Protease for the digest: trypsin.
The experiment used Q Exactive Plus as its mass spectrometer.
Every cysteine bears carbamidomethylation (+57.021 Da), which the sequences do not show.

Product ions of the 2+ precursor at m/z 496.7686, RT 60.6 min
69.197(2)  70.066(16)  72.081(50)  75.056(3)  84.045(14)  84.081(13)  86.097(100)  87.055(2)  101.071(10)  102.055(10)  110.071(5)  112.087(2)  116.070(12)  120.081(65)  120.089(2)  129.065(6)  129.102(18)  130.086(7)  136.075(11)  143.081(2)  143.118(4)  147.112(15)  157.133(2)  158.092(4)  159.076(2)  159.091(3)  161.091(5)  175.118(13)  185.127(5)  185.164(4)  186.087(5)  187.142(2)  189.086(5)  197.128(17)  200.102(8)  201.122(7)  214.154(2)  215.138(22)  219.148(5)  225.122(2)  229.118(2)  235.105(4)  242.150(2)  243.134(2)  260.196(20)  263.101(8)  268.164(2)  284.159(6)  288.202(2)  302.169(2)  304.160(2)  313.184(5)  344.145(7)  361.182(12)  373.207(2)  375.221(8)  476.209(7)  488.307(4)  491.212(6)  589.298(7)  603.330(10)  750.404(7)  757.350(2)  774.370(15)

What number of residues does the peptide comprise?
The peptide is 8 residues long.

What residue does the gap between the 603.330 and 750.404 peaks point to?
Spacing 147.074 -> phenylalanine (F), residue mass 147.068.

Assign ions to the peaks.
m/z 84.045: immonium E-H2O
m/z 84.081: immonium K-NH3
m/z 86.097: immonium L/I
m/z 102.055: a1
m/z 120.081: immonium F
m/z 129.102: y1-H2O
m/z 130.086: y1-NH3
m/z 147.112: y1
m/z 201.122: int. DI-CO
m/z 215.138: a2
m/z 225.122: b2-H2O
m/z 229.118: int. DI
m/z 235.105: int. FD-CO
m/z 243.134: b2
m/z 260.196: y2
m/z 263.101: int. FD
m/z 302.169: y5++
m/z 344.145: int. DID
m/z 375.221: y3
m/z 488.307: y4
m/z 491.212: int. FDID
m/z 603.330: y5
m/z 750.404: y6

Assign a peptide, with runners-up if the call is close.
ELFDIDLK
Confidence in the match: 99%

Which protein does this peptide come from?
ABC1 atypical kinase-like domain-containing protein (PHATRDRAFT_bd474, B7S438), residues 171 to 178.

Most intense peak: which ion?
Ion: immonium L/I. m/z: 86.097. Corresponds to the immonium ion of leucine or isoleucine.